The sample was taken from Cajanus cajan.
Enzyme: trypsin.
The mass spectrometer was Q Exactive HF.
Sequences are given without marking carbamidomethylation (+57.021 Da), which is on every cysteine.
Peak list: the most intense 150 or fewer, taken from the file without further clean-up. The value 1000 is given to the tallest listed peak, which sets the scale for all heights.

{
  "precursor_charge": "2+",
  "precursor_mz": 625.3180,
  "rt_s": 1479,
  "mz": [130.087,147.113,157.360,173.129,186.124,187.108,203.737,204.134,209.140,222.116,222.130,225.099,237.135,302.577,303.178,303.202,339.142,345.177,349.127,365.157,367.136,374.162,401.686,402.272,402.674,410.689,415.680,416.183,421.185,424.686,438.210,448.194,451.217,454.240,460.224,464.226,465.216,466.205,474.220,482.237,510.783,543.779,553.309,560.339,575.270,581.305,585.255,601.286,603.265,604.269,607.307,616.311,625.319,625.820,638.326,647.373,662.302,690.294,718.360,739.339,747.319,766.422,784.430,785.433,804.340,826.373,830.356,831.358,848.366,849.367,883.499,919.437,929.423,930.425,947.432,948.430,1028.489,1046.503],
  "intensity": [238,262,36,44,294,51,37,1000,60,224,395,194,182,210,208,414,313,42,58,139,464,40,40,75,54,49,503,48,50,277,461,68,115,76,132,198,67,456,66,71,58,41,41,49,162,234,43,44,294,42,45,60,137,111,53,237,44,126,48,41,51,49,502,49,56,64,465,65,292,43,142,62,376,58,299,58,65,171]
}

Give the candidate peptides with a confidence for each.
GGDHVHSGTVVGK (confidence 0.99)

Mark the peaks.
y1-NH3 at 130.087 | y1 at 147.113 | y2-H2O at 186.124 | y2-NH3 at 187.108 | y2 at 204.134 | int. HV-CO at 209.140 | int. HS at 225.099 | int. HV at 237.135 | y3 at 303.202 | a4 at 339.142 | int. SGTV at 345.177 | b4-H2O at 349.127 | b8-H2O^2 at 365.157 | b4 at 367.136 | b8^2 at 374.162 | y4 at 402.272 | b9-H2O^2 at 415.680 | b9-H2O^2 M+1 at 416.183 | b9^2 at 424.686 | a5 at 438.210 | b5-H2O at 448.194 | b10-H2O^2 at 465.216 | b5 at 466.205 | b10^2 at 474.220 | y10^2 at 510.783 | y6 at 560.339 | a6 at 575.270 | b6-H2O at 585.255 | b6 at 603.265 | b6 M+1 at 604.269 | precursor-H2O^2 at 616.311 | precursor^2 at 625.319 | precursor^2 M+1 at 625.820 | y7 at 647.373 | a7 at 662.302 | b7 at 690.294 | b8 at 747.319 | y8-H2O at 766.422 | y8 at 784.430 | y8 M+1 at 785.433 | b9-H2O at 830.356 | b9-H2O M+1 at 831.358 | b9 at 848.366 | b9 M+1 at 849.367 | y9 at 883.499 | a10 at 919.437 | b10-H2O at 929.423 | b10-H2O M+1 at 930.425 | b10 at 947.432 | b10 M+1 at 948.430 | b11-H2O at 1028.489 | b11 at 1046.503

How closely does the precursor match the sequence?
The calculated m/z equals 625.3178; accordingly, the error equals +0.3 ppm.